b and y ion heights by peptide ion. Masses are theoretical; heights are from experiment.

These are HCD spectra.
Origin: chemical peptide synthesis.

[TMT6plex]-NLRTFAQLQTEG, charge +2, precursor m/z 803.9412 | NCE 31
306.130 ... 0.10 = y_3+
344.213 ... 0.05 = b_1+
434.188 ... 0.05 = y_4+
457.297 ... 0.04 = b_2+
466.779 ... 0.04 = b_6++
530.809 ... 0.35 = b_7++
587.351 ... 0.28 = b_8++
613.398 ... 0.03 = b_3+
651.380 ... 1.00 = b_9++
701.904 ... 0.56 = b_10++
766.425 ... 0.72 = b_11++
861.514 ... 0.05 = b_5+
932.552 ... 0.05 = b_6+
1060.610 ... 0.16 = b_7+
1173.694 ... 0.14 = b_8+
1301.753 ... 0.13 = b_9+
1402.800 ... 0.03 = b_10+

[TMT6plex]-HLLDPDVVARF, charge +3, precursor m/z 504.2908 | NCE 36
166.086 ... 0.06 = y_1+
184.118 ... 0.05 = b_1++
240.660 ... 0.06 = b_2++
297.202 ... 0.02 = b_3++
322.187 ... 0.04 = y_2+
354.716 ... 0.31 = b_4++
367.229 ... 1.00 = b_1+
393.224 ... 0.21 = y_3+
402.224 ... 0.10 = y_7++
460.756 ... 0.04 = b_6++
480.313 ... 0.75 = b_2+
492.293 ... 0.41 = y_4+
591.361 ... 0.56 = y_5+
593.397 ... 0.19 = b_3+
706.388 ... 0.55 = y_6+
708.424 ... 0.62 = b_4+
803.441 ... 0.74 = y_7+
918.468 ... 0.08 = y_8+
920.504 ... 0.09 = b_6+

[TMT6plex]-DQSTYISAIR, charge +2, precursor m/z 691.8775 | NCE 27
175.119 ... 1.00 = y_1+
345.197 ... 0.78 = b_1+
359.240 ... 0.06 = y_3+
446.272 ... 0.13 = y_4+
473.256 ... 0.21 = b_2+
559.356 ... 0.07 = y_5+
560.288 ... 0.10 = b_3+
661.335 ... 0.28 = b_4+
722.420 ... 0.09 = y_6+
824.399 ... 0.28 = b_5+
910.499 ... 0.16 = y_8+
937.483 ... 0.24 = b_6+
1024.515 ... 0.11 = b_7+
1038.558 ... 0.30 = y_9+
1095.552 ... 0.16 = b_8+
1208.636 ... 0.31 = b_9+

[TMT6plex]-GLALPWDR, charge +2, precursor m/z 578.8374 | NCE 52
175.119 ... 0.78 = y_1+
287.192 ... 0.41 = b_1+
290.146 ... 0.07 = y_2+
400.276 ... 0.70 = b_2+
471.313 ... 1.00 = b_3+
476.225 ... 0.02 = y_3+
573.278 ... 0.13 = y_4+
584.397 ... 0.22 = b_4+
686.362 ... 0.02 = y_5+
757.399 ... 0.01 = y_6+

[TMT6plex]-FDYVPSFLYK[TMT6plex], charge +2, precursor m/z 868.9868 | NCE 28
376.276 ... 0.23 = y_1+
377.239 ... 0.12 = b_1+
492.266 ... 0.56 = b_2+
539.339 ... 0.17 = y_2+
652.423 ... 0.08 = y_3+
655.329 ... 0.38 = b_3+
754.397 ... 1.00 = b_4+
799.492 ... 0.04 = y_4+
851.450 ... 0.01 = b_5+
886.524 ... 0.05 = y_5+
938.482 ... 0.03 = b_6+
983.576 ... 0.96 = y_6+
1082.645 ... 0.12 = y_7+
1085.551 ... 0.04 = b_7+
1198.635 ... 0.07 = b_8+
1245.708 ... 0.22 = y_8+
1360.735 ... 0.07 = y_9+
1361.698 ... 0.07 = b_9+

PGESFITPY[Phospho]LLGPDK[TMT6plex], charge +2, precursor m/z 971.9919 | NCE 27
284.124 ... 0.26 = b_3+
371.156 ... 0.10 = b_4+
376.276 ... 0.27 = y_1+
518.225 ... 0.31 = b_5+
588.355 ... 0.15 = y_3+
606.317 ... 0.12 = y_8++
631.309 ... 0.46 = b_6+
645.377 ... 0.34 = y_4+
656.841 ... 0.08 = y_9++
732.356 ... 0.48 = b_7+
758.461 ... 0.12 = y_5+
871.545 ... 0.05 = y_6+
923.466 ... 0.08 = y_14++
1185.523 ... 0.04 = b_10+
1211.627 ... 1.00 = y_8+
1298.607 ... 0.07 = b_11+
1312.675 ... 0.62 = y_9+
1425.759 ... 0.11 = y_10+
1567.708 ... 0.03 = b_14+

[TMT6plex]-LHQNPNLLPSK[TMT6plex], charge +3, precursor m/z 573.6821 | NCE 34
280.684 ... 0.13 = y_3++
304.690 ... 0.04 = b_3++
337.226 ... 0.01 = y_4++
343.254 ... 0.02 = b_1+
361.711 ... 0.22 = b_4++
376.276 ... 0.12 = y_1+
410.237 ... 0.07 = b_5++
463.308 ... 0.11 = y_2+
467.259 ... 0.71 = b_6++
480.313 ... 0.08 = b_2+
523.801 ... 0.37 = b_7++
560.361 ... 1.00 = y_3+
580.343 ... 0.02 = b_8++
608.372 ... 0.07 = b_3+
673.445 ... 0.11 = y_4+
722.415 ... 0.19 = b_4+
786.529 ... 0.02 = y_5+
933.510 ... 0.03 = b_6+
1046.594 ... 0.02 = b_7+
1159.678 ... 0.02 = b_8+